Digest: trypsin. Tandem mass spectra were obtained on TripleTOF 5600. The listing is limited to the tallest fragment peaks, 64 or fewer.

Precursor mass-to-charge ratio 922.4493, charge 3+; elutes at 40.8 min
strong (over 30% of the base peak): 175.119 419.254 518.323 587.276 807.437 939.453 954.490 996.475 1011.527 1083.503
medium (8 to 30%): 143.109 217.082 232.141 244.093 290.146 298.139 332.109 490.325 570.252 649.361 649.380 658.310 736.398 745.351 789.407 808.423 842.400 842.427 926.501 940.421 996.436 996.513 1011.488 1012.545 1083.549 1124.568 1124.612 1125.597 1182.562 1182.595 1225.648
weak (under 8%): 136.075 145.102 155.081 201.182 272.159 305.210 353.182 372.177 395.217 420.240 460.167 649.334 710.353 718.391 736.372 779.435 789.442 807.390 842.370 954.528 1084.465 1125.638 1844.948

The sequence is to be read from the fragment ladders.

In neutral form, the 3+ precursor at m/z 922.4493 has a mass of 2764.326 Da.

In the y series, reading runs from the C-terminus and begins at water plus a proton (19.018):
y1 175.119: +156.101 = R
y2 290.146: +115.027 = D
y? 587.276: +297.130 = residues left unassigned
y? 658.310: +71.034 = A
y? 745.351: +87.041 = S
y? 842.400: +97.049 = P
y? 939.453: +97.053 = P
y? 996.475: +57.022 = G
y? 1083.503: +87.028 = S
y? 1182.562: +99.059 = V
Going from the last y ion to the whole peptide (MH+): 1582.77 = residues left unassigned

Reading from the N-terminal end, the b series starts at a proton (1.007):
b1 419.254: +418.247 = N with the terminal +304.21
b2 518.323: +99.069 = V
b3 649.361: +131.038 = M
b4 736.398: +87.037 = S
b5 807.437: +71.039 = A
b6 954.490: +147.053 = F
b7 1011.527: +57.037 = G
b8 1124.612: +113.085 = L/I
b9 1225.648: +101.036 = T

The complement of y 1182.562 lies 358.13 from b 1225.648: residues left unassigned

What the steps support is (itraq8)-NVMSAFGLT[358.13 Da]VSGPPSA[297.130 Da]DR; they leave the rest open. L = Leu or Ile.

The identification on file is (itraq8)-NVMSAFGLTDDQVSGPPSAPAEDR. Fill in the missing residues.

Gap 358.13 -> DDQ (358.112)
Gap 297.130 -> PAE (297.132)
Total: 2764.328 Da calculated, 2764.326 Da from the precursor.

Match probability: 99%
Peak assignments: GP internal (155.081) | y1 (175.119) | TD internal (217.082) | DQ internal (244.093) | GLT internal (272.159) | y2 (290.146) | PAE internal (298.139) | tag ion (305.210) | TDD internal (332.109) | PPSA internal (353.182) | b1 (419.254) | TDDQ internal (460.167) | a2 (490.325) | b2 (518.323) | y5-17 (570.252) | y5 (587.276) | b3 (649.361) | y6 (658.310) | b4-18 (718.391) | b4 (736.398) | y7 (745.351) | a5 (779.435) | b5 (807.437) | y8 (842.400) | a6 (926.501) | y9 (939.453) | b6 (954.490) | y10 (996.475) | b7 (1011.527) | y11 (1083.503) | b8 (1124.612) | y12 (1182.562) | b9 (1225.648)